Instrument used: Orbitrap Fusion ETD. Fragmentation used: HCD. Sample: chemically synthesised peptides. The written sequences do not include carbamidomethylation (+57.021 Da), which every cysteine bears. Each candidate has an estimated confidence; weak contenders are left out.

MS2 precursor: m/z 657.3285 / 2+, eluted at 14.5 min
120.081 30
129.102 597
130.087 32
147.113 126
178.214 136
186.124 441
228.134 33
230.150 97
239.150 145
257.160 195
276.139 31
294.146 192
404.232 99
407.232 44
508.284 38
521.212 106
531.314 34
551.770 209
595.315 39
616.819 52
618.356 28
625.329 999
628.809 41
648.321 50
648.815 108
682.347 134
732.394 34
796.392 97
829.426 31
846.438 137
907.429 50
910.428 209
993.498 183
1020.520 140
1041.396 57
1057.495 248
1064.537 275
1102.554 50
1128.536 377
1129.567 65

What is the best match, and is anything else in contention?
GKAFNNSSTLM[+15.9949]K, 0.99

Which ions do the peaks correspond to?
625.329 [p-CH4SO++], 129.102 [y1-H2O+], 186.124 [b2+], 1128.536 [y10+], 1064.537 [y10-CH4SO+], 1057.495 [y9+], 910.428 [y8+], 257.160 [b3+], 294.146 [y2+], 993.498 [y9-CH4SO+], 239.150 [b3-H2O+], 1020.520 [b10+], 846.438 [y8-CH4SO+], 682.347 [y6+], 147.113 [y1+], 648.815 [p-NH3++], 404.232 [b4+], 230.150 [y2-CH4SO+], 796.392 [y7+], 648.321 [p-H2O++], 907.429 [b9+], 407.232 [y3+], 628.809 [y11++], 595.315 [y5+], 508.284 [y4+], 531.314 [y5-CH4SO+], 732.394 [y7-CH4SO+], 130.087 [y1-NH3+], 276.139 [y2-H2O+], 120.081 [immonium F]

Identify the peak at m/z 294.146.
m/z 294.146 = y2+; the last 2 residues (MK), charge 1+.

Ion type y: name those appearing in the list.
y1, y2, y3, y4, y5, y6, y7, y8, y9, y10 and y11.